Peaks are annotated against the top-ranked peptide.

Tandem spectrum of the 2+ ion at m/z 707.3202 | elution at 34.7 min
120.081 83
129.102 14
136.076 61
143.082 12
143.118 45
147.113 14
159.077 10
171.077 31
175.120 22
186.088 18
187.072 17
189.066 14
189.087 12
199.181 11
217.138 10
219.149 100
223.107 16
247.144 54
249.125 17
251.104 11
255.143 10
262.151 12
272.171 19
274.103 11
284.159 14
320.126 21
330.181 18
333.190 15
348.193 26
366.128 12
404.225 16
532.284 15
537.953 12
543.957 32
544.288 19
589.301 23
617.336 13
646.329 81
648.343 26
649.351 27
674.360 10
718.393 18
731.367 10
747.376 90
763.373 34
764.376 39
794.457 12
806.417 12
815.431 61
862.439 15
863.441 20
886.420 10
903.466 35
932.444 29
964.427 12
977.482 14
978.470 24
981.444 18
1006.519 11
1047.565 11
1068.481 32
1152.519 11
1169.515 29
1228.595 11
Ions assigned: 175.120: y(1), 272.171: y(2), 648.343: y(6), 763.373: y(7), 862.439: y(8), 977.482: y(9), 187.072: b(2), 274.103: b(3), 255.143: y(2)-NH3, 159.077: a(2), 136.076: Y immonium
Candidate: ADSYDVDGGYVPR (firm, 99%)
Mods: none
Elemental formula: C61H88N16O23
Precursor mass error: +3.6 ppm
Share of listed intensity explained: 15%
Neutral mass: 1412.626 Da

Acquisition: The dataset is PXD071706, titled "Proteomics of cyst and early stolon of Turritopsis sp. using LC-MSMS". Cysts and early stolons lysed, reduced/alkylated, proteolytically digested and cleaned up; label-free LC-MS/MS on an Orbitrap instrument; data processed in Proteome Discoverer. Protein cleavage by trypsin. Fragmentation: HCD; instrument: LTQ Orbitrap.